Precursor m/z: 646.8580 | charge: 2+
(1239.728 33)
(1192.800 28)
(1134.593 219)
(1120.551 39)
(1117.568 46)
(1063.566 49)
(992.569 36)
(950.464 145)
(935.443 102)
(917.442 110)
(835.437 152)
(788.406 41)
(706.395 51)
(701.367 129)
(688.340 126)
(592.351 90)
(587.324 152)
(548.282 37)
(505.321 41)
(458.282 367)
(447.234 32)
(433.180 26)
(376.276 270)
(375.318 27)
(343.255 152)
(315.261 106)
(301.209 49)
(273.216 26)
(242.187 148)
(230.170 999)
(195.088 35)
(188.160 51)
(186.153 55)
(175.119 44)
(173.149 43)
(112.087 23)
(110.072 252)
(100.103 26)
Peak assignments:
376.276 → y1
505.321 → y2
592.351 → y3
706.395 → y4
835.437 → y5
950.464 → y6
343.255 → b1
458.282 → b2
587.324 → b3
701.367 → b4
788.406 → b5
917.442 → b6
315.261 → a1
230.170 → intact tag
Matches:
* (tmt)-LDENSEK(tmt) 99%
Chemical formula: C49[13C]8H95N11[15N]2O20
Calculated mass: 1291.7025 Da
Share of listed intensity explained: 64%
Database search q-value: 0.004
Neutral mass: 1291.701 Da
Order not fixed by the main ion series: none

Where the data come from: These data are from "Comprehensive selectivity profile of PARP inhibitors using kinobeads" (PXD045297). The sample derives from Homo sapiens. Recorded for this sample: material: lysate mix of HEK293, K-562, HepG2 cells and placenta; method: kinobeads pull-down, TMT labelled. The enzyme used for digestion was trypsin.